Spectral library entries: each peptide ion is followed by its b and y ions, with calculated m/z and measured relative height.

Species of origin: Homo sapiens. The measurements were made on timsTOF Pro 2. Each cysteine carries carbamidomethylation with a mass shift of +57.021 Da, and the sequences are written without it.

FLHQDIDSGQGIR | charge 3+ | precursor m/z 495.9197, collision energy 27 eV
    321.156[0.43] b5++
    345.224[0.69] y3
    398.219[0.38] b3
    423.227[0.09] y8++
    435.211[0.10] b7++
    473.283[0.29] y4
    526.277[0.23] b4
    530.305[0.47] y5
    617.337[0.71] y6
    641.304[1.00] b5
    669.842[0.20] y12++
    732.363[0.68] y7
    754.388[0.40] b6
    869.415[0.46] b7
    956.447[0.11] b8
    960.474[0.50] y9
    1088.533[0.17] y10

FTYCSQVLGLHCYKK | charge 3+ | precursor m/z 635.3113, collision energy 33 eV
    275.208[0.61] y2
    598.302[0.27] y4
    666.858[0.51] y11++
    735.361[0.52] y5
    746.874[0.39] y12++
    828.405[1.00] y13++
    848.445[0.45] y6
    878.929[0.27] y14++
    905.466[0.27] y7
    1018.550[0.92] y8
    1117.619[0.25] y9
    1332.709[0.11] y11

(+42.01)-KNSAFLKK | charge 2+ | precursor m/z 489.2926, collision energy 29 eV
    275.208[0.51] y2
    372.188[0.34] b3
    388.292[1.00] y3
    443.225[0.16] b4
    535.360[0.84] y4
    590.293[0.37] b5
    606.397[0.68] y5
    831.472[0.37] b7

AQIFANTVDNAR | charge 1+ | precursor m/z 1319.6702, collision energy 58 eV
    246.156[0.19] y2
    360.199[0.94] y3
    475.226[1.00] y4
    531.293[0.36] b5
    675.342[0.30] y6
    746.383[0.39] b7

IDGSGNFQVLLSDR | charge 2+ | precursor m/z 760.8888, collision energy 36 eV
    373.172[0.44] b4
    377.178[0.69] y3
    490.262[0.35] y4
    544.236[0.13] b6
    603.346[1.00] y5
    691.305[0.24] b7
    702.414[0.57] y6
    819.363[0.06] b8
    830.473[0.50] y7
    918.432[0.12] b9
    977.541[0.30] y8
    1031.516[0.30] b10
    1091.584[0.11] y9
    1144.600[0.17] b11
    1148.606[0.16] y10
    1292.659[0.12] y12
    1407.686[0.14] y13

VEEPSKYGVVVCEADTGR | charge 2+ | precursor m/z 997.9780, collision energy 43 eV
    333.188[1.00] y3
    358.161[0.31] b3
    519.252[0.69] y5
    648.295[0.84] y6
    808.325[0.30] y7
    833.404[0.37] b7
    907.394[0.16] y8
    1006.462[0.41] y9
    1105.531[0.76] y10
    1162.552[0.53] y11
    1187.631[0.16] b11
    1325.615[0.54] y12
    1453.710[0.14] y13
    1476.704[0.40] b13
    1662.768[0.17] b15

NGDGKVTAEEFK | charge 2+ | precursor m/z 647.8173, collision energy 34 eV
    294.181[0.49] y2
    423.224[0.33] y3
    552.266[0.93] y4
    623.304[0.55] y5
    724.351[1.00] y6
    823.420[0.33] y7
    951.515[0.40] y8
    1008.536[0.22] y9

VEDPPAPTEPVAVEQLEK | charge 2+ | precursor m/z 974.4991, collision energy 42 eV
    229.118[0.33] b2
    276.155[0.12] y2
    344.145[0.91] b3
    389.239[0.11] y3
    441.198[0.79] b4
    517.298[0.33] y4
    538.251[0.57] b5
    609.288[1.00] b6
    646.341[0.53] y5
    706.341[0.41] b7
    745.409[0.32] y6
    807.388[0.55] b8
    816.446[0.14] y7
    936.431[0.12] b9
    1012.567[0.40] y9
    1132.552[0.49] b11
    1141.610[0.12] y10
    1203.589[0.44] b12
    1302.658[0.12] b13
    1339.710[0.68] y12
    1410.747[0.13] y13
    1507.800[0.13] y14
    1559.759[0.13] b15